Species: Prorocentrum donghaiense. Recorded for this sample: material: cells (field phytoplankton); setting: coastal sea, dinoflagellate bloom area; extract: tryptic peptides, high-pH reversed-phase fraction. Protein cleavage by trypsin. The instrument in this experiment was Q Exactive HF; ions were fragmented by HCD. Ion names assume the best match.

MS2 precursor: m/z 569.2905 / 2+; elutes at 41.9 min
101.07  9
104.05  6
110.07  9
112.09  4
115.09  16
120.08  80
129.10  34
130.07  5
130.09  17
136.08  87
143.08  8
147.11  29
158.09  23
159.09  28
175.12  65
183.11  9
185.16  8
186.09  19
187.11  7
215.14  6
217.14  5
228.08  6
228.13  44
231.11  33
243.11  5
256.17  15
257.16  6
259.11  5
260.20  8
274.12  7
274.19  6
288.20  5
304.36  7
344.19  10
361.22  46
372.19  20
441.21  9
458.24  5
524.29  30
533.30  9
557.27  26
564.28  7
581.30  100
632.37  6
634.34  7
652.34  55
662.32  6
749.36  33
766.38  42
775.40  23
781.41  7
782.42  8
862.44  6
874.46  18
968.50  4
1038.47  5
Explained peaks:
* 175.12 = y1 +R
* 274.19 = y2 +V
* 361.22 = y3 +S
* 524.29 = y4 +Y
* 581.30 = y5 +G
* 652.34 = y6 +A
* 766.38 = y7 +N
* 259.11 = b2 +(-17.03)-QF
* 372.19 = b3 +L
* 557.27 = b5 +NA
* 158.09 = y1-NH3
* 257.16 = y2-NH3
* 749.36 = y7-NH3
* 862.44 = y8-NH3
* 231.11 = a2
* 344.19 = a3
* 186.09 = internal NA
* 187.11 = internal SV
* 228.13 = internal LN
* 243.11 = internal NAG
* 101.07 = Imm-Q
* 112.09 = Imm-R-NH3
* 120.08 = Imm-F
* 136.08 = Imm-Y
Possible peptides:
1. (-17.03)-QFLNAGYSVR (99%)
Mods: cyclisation to pyroglutamate on the N-terminus
Molecular formula: C52H76N14O15
Monoisotopic mass: 1136.5615 Da
Mass error: +4.4 ppm
Intensity explained: 69%
Bond coverage: 8 of 9
Measured neutral mass: 1136.566 Da